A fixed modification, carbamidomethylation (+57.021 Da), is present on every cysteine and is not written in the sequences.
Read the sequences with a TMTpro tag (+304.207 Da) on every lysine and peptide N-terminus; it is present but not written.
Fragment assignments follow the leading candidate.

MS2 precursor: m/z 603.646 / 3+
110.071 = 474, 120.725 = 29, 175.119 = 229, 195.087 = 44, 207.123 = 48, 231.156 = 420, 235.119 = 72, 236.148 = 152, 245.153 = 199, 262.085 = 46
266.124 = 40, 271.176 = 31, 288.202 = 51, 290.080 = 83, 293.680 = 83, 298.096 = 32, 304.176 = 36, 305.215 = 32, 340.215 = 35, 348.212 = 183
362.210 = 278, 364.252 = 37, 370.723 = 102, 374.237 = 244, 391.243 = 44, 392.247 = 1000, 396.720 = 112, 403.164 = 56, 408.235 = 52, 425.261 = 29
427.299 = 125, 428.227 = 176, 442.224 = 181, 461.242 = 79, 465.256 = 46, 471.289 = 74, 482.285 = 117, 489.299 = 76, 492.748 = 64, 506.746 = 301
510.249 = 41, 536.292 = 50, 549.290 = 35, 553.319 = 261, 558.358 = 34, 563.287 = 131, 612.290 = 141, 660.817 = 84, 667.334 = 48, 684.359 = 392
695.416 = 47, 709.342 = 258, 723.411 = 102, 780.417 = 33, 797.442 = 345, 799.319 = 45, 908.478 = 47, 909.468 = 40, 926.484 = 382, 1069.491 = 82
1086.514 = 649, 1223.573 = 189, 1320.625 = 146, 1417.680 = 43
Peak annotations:
175.119  y1
288.202  y2
425.261  y3
482.285  y4
553.319  y5
684.359  y6
797.442  y7
926.484  y8
1086.514  y9
1223.573  y10
612.290  y10^2
1320.625  y11
660.817  y11^2
1417.680  y12
709.342  y12^2
392.247  b1
489.299  b2
723.411  b4
362.210  b4^2
442.224  b5^2
506.746  b6^2
563.287  b7^2
271.176  y2-NH3
408.235  y3-NH3
465.256  y4-NH3
536.292  y5-NH3
667.334  y6-NH3
780.417  y7-NH3
908.478  y8-H2O
1069.491  y9-NH3
471.289  b2-H2O
364.252  a1
558.358  a3
695.416  a4
195.087  GH internal
207.123  PH-CO internal
235.119  PH internal
262.085  CE-CO internal
266.124  AGH internal
290.080  CE internal
298.096  HC internal
403.164  CEL internal
110.071  imm H
305.215  whole tag
Candidate peptides:
* SPPHCELMAGHLR (confidence 99%)
Formula: C71[13C]7H126N22[15N]2O21S2
Calculated monoisotopic mass: 1807.9146 Da
Matched intensity: 75%
Backbone bonds with an ion: 12 of 12
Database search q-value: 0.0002
Source protein: Calcium homeostasis endoplasmic reticulum protein (CHERP, Q8IWX8)
Species: Homo sapiens
Residues whose order the peaks leave open: none

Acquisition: The material is from Homo sapiens. The sample: material: cells. The protease here was trypsin. The peptide ions were fragmented by HCD.